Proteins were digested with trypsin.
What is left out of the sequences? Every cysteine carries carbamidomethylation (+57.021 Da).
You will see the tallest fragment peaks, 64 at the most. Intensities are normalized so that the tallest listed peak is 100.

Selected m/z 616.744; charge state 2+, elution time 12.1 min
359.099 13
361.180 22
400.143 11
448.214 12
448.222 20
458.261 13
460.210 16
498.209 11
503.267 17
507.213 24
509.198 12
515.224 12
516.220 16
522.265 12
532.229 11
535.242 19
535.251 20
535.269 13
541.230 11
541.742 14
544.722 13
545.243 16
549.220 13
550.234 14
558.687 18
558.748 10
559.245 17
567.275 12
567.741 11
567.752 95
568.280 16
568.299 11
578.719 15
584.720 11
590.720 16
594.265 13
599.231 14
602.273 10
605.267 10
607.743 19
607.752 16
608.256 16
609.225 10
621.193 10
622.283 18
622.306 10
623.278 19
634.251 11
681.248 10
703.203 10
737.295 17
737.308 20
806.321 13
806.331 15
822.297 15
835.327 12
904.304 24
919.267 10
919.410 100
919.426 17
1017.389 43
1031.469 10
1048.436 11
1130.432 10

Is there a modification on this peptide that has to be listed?
Yes, modified as follows: phosphorylation on S4.

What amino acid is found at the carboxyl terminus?
It is arginine (R).

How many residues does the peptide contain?
Residues: 11.

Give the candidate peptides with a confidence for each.
SQLS(ph)DSSSADR 99%

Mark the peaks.
361.180: y3 | 448.214: y4 | 535.251: y5 | 622.283: y6 | 737.308: y7 | 904.304: y8 | 1017.389: y9 | 509.198: y9(2+) | 806.331: y8-98 | 919.410: y9-98 | 460.210: y9-98(2+) | 567.752: p-98(2+) | 607.743: p-18(2+)

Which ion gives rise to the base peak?
The peak at m/z 919.410 comes from y9-98, that is, the last 9 residues (LSDSSSADR), charge 1+ after loss of phosphoric acid.

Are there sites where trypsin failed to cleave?
None present.

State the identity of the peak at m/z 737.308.
m/z 737.308 corresponds to y7, i.e. the last 7 residues (DSSSADR), charge 1+.

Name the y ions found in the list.
y3, y4, y5, y6, y7, y8 and y9.